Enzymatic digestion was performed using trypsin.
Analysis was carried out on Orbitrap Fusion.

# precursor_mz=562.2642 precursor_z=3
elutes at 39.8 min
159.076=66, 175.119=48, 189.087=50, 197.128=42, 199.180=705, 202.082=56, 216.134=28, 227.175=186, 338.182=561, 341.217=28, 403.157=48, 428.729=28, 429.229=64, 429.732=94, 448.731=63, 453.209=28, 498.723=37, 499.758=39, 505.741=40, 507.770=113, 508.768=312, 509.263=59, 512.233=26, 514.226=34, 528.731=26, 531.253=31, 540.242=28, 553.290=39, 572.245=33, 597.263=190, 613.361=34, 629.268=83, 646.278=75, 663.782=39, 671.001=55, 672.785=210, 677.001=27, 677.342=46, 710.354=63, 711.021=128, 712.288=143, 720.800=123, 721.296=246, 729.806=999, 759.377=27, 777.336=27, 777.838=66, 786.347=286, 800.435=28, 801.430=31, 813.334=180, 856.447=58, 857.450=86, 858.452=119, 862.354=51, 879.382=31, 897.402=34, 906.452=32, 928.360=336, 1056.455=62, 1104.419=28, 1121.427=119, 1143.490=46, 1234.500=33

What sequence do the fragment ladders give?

The neutral mass of the precursor (m/z 562.2642, 3+) is 1683.771 Da.

The y series is read from the C-terminus and starts from water plus a proton (19.018):
y1 175.119: +156.101 = R
y2 338.182: +163.063 = Y
y3 453.209: +115.027 = D
y4 540.242: +87.033 = S
y5 597.263: +57.021 = G
y6 712.288: +115.025 = D
y7 813.334: +101.046 = T
y8 928.360: +115.026 = tentatively D
y9 1056.455: +128.095 = K
y10 1143.490: +87.035 = S
What is left from the last y ion to MH+: 541.29 = an unread stretch

b ions read from the N-terminal end; the starting point is a proton (1.007):
b2 227.175: +226.168 = tentatively L/I + L/I
b3 341.217: +114.042 = N

From b 341.217, y 1143.490 and the neutral mass: 201.08 = perhaps N + S (order unknown)

That gives [226.168 Da]N[201.08 Da]SK[115.026 Da]TDGSDYR; these steps do not settle the rest.

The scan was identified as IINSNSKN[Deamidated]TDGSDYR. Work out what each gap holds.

- II: calculated 226.168, observed 226.168
- SN: calculated 201.075, observed 201.08
- N[Deamidated]: calculated 115.027, observed 115.026
Whole peptide: calculated 1683.770 Da, measured 1683.771.

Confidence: firm
Ion assignments: {"175.12": "y1+", "338.18": "y2+", "453.21": "y3+", "540.24": "y4+", "597.26": "y5+", "712.29": "y6+", "813.33": "y7+", "928.36": "y8+", "1056.46": "y9+", "528.73": "y9++", "1143.49": "y10+", "572.25": "y10++", "629.27": "y11++", "672.79": "y12++", "729.81": "y13++", "786.35": "y14++", "227.18": "b2+", "341.22": "b3+", "663.78": "y12-H2O++", "720.80": "y13-H2O++", "721.30": "y13-NH3++", "777.34": "y14-H2O++", "777.84": "y14-NH3++", "199.18": "a2+", "202.08": "int(NS)", "216.13": "int(SK)", "403.16": "int(NSNS)"}